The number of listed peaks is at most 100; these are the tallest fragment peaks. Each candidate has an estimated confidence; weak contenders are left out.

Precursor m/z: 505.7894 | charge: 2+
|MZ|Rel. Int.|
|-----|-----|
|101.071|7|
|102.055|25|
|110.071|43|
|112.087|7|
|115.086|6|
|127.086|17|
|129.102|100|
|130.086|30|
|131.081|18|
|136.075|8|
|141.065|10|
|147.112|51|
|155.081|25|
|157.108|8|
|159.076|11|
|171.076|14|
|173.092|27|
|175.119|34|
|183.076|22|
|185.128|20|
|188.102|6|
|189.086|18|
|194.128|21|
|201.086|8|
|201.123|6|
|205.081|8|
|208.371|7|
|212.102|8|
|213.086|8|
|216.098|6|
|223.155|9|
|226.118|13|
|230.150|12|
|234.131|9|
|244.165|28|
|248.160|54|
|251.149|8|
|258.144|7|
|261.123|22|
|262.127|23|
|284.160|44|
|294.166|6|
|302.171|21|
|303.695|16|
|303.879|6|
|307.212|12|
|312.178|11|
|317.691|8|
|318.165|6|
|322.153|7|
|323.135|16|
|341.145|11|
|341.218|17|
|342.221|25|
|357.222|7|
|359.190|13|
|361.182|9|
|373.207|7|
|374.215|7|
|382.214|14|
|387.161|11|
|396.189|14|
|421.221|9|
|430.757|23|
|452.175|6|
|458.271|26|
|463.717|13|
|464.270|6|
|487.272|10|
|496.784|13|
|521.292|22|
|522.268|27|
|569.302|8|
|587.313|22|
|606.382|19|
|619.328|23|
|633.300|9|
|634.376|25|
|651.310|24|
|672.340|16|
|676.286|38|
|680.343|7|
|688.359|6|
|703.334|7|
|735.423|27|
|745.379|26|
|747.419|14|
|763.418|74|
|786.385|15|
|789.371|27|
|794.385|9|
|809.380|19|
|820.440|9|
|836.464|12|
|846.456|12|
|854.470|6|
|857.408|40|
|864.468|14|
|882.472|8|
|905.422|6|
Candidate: RHGLGIETK [99%]
Modified residues: none | Monoisotopic mass: 1009.5669 Da | Explained intensity: 36% | Cleavages seen: 7 of 8 | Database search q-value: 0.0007 | Protein match: Junctophilin-2 (JPH2, Q9BR39) | Position in protein: 69-77 | Species: Homo sapiens | Precursor neutral mass: 1009.564 Da | Order taken from the database: G3-L4
Peak assignments:
- 102.06: immonium E
- 110.07: immonium H
- 112.09: immonium R-NH3
- 129.10: y1-H2O
- 130.09: y1-NH3
- 147.11: y1
- 230.15: y2-H2O
- 248.16: y2
- 294.17: b2
- 317.69: b6++
- 341.22: int GLGI
- 359.19: y3-H2O
- 373.21: b7-H2O++
- 382.21: b7++
- 464.27: b4
- 496.78: precursor-H2O++
- 521.29: b5
- 606.38: a6
- 634.38: b6
- 735.42: a7
- 763.42: b7
- 836.46: y8-H2O
- 846.46: b8-H2O
- 854.47: y8
- 864.47: b8

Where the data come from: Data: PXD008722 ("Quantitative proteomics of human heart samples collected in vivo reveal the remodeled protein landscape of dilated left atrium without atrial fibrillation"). Organism(s): Homo sapiens. Recorded for this sample: material: right atrium biopsy; clinical group: mitral valve regurgitation; fraction: 2. The protease used was trypsin. Spectra from Q Exactive, fragmentation method HCD.